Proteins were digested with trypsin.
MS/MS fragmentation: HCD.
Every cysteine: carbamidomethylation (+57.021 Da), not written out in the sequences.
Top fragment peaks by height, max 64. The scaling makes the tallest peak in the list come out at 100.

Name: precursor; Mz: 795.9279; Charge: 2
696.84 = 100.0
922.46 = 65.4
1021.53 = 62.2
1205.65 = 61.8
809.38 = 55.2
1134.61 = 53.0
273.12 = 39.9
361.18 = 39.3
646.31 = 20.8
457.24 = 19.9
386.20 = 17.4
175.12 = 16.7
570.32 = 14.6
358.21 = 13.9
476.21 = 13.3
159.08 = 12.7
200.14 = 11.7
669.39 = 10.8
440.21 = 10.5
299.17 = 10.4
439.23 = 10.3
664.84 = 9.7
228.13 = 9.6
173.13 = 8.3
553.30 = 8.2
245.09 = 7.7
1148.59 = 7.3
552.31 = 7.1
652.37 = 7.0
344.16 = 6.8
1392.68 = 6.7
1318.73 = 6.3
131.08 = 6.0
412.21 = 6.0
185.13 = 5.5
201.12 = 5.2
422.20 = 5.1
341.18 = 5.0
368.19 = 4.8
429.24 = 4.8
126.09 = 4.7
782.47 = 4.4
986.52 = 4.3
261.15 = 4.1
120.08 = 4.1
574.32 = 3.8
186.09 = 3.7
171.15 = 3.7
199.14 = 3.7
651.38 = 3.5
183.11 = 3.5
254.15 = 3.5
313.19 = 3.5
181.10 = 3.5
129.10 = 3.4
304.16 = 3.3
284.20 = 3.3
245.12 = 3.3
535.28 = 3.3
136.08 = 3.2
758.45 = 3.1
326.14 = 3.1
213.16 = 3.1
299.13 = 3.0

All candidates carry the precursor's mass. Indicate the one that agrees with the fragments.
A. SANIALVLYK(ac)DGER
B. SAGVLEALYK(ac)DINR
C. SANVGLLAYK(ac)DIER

Answer: A

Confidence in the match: 0.90
Annotation: imm(K(ac)-NH3) 126.09, a2 131.08, imm(Y) 136.08, b2 159.08, y1 175.12, int. IA 185.13, int. AN 186.09, int. NI-CO 200.14, int. LV 213.16, int. NI 228.13, a3 245.12, b3 273.12, int. ALV 284.20, int. ANI 299.17, y2 304.16, y3-NH3 344.16, a4 358.21, y3 361.18, b4-H2O 368.19, b4 386.20, a5 429.24, b5-H2O 439.23, b5-NH3 440.21, b5 457.24, y4 476.21, b6-H2O 552.31, b6-NH3 553.30, b6 570.32, y5 646.31, b7-H2O 651.38, b7-NH3 652.37, b7 669.39, b8 782.47, y6 809.38, y7 922.46, y8 1021.53, y9 1134.61, y10 1205.65, y11 1318.73